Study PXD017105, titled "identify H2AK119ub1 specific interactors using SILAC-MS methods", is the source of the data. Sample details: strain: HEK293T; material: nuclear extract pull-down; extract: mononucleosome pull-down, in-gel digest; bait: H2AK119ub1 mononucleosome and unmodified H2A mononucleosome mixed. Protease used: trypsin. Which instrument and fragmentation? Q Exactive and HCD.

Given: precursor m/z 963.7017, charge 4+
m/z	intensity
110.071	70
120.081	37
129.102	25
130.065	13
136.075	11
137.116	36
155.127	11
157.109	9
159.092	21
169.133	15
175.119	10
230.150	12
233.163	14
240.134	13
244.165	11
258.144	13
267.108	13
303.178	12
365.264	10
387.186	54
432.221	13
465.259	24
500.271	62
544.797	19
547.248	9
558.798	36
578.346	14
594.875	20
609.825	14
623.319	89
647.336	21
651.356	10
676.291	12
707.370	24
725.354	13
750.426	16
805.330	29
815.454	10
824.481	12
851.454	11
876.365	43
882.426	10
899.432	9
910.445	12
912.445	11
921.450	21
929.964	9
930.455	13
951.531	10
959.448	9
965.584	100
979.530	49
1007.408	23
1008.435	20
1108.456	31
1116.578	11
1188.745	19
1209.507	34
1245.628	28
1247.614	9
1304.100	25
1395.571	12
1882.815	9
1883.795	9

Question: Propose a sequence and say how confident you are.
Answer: {"RPPNSVVTQHEPAGQNEKPVGSFWTTMAEEDEQR": "high, 99%"}

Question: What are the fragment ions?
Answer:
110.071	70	imm. H
120.081	37	imm. F
129.102	25	unknown
130.065	13	unknown
136.075	11	unknown
137.116	36	unknown
155.127	11	unknown
157.109	9	y1-H2O+
159.092	21	imm. W
169.133	15	unknown
175.119	10	y1+
230.150	12	internal EK-CO
233.163	14	unknown
240.134	13	internal EK-H2O
244.165	11	unknown
258.144	13	internal EK
267.108	13	internal HE
303.178	12	y2+
365.264	10	unknown
387.186	54	unknown
432.221	13	y3+
465.259	24	b4+
500.271	62	unknown
544.797	19	unknown
547.248	9	y4+
558.798	36	b10++
578.346	14	unknown
594.875	20	unknown
609.825	14	unknown
623.319	89	b11++
647.336	21	unknown
651.356	10	b6+
676.291	12	y5+
707.370	24	b13++
725.354	13	unknown
750.426	16	b7+
805.330	29	y6+
815.454	10	unknown
824.481	12	unknown
851.454	11	unknown
876.365	43	y7+
882.426	10	unknown
899.432	9	unknown
910.445	12	unknown
912.445	11	b17-H2O++
921.450	21	b17++
929.964	9	unknown
930.455	13	unknown
951.531	10	a9+
959.448	9	p-NH3++++
965.584	100	unknown
979.530	49	b9+
1007.408	23	y8+
1008.435	20	unknown
1108.456	31	y9+
1116.578	11	b10+
1188.745	19	unknown
1209.507	34	y10+
1245.628	28	b11+
1247.614	9	unknown
1304.100	25	y23++
1395.571	12	y11+
1882.815	9	y16+
1883.795	9	unknown